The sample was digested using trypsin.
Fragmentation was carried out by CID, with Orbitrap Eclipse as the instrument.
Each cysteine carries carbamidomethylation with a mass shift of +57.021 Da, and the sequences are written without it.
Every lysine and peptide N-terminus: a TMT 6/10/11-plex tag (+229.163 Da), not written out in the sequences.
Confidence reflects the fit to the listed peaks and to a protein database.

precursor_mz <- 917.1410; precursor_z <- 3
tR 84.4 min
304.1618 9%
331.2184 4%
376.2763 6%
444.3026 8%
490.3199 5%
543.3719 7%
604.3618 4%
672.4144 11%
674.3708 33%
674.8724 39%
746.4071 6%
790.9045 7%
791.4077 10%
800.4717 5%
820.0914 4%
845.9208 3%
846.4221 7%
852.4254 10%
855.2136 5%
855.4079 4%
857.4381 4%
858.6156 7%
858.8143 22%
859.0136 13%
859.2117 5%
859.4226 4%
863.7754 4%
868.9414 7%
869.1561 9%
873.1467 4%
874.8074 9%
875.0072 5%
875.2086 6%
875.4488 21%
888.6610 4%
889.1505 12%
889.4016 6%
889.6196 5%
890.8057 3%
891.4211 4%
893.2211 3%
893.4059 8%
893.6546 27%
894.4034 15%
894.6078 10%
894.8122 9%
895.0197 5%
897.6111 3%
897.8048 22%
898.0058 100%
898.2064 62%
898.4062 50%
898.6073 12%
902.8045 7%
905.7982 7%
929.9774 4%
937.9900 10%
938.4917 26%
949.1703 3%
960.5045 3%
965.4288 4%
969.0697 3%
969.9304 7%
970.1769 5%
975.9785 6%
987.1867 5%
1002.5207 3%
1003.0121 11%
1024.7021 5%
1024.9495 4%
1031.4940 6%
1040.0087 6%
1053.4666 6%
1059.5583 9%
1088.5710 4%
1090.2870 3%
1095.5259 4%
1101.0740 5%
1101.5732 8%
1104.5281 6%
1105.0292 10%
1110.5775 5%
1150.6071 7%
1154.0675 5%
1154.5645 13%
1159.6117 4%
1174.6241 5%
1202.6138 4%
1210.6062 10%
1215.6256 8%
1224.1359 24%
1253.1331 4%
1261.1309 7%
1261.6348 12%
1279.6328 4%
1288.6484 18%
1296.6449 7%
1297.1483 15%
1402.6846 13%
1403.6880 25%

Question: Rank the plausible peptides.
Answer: TLVEQCVNNDKDELTVEER
P(correct): 99%

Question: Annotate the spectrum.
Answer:
- y2 +ER, 304.1618
- y6, 746.4071
- y7 +E, 875.4488
- y9²⁺ +KD, 674.3708
- y12²⁺ +NND, 845.9208
- b1 +T, 331.2184
- b2 +L, 444.3026
- b3 +V, 543.3719
- b4 +E, 672.4144
- b5 +Q, 800.4717
- b6 +C, 960.5045
- b10, 1402.6846
- b12²⁺ +KD, 937.9900
- y7-H2O, 857.4381
- b15-NH3²⁺, 1101.0740
- b16-NH3²⁺, 1150.6071
- b18-NH3²⁺, 1279.6328
- y9²⁺ M+1, 674.8724
- y12²⁺ M+1, 846.4221
- b15-NH3²⁺ M+1, 1101.5732

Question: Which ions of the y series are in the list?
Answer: y2, y6, y7, y9 and y12.